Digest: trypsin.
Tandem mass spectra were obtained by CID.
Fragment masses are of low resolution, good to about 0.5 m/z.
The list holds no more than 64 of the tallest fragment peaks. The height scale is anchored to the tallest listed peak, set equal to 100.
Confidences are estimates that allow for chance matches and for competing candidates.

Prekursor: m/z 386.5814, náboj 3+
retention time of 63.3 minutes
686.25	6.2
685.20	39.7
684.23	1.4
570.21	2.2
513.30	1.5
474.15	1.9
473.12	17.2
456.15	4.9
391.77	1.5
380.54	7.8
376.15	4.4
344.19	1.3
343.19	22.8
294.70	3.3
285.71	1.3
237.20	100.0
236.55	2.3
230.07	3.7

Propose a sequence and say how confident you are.
#1 [TMT6plex]-ILGGDPK[TMT6plex] (prob. 99%)

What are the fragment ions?
237.20: y(2)^2
685.20: b(5)
343.19: b(1) or b(5)^2
473.12: y(2)
380.54: p-H2O^3
686.25: b(5) M+1
376.15: y(1)
294.70: y(3)^2
474.15: y(2) M+1

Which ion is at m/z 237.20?
For m/z 237.20, the assignment is y(2)^2: the last 2 residues (PK), charge 2+.

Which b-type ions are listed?
b5.

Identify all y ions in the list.
y1, y2 and y3.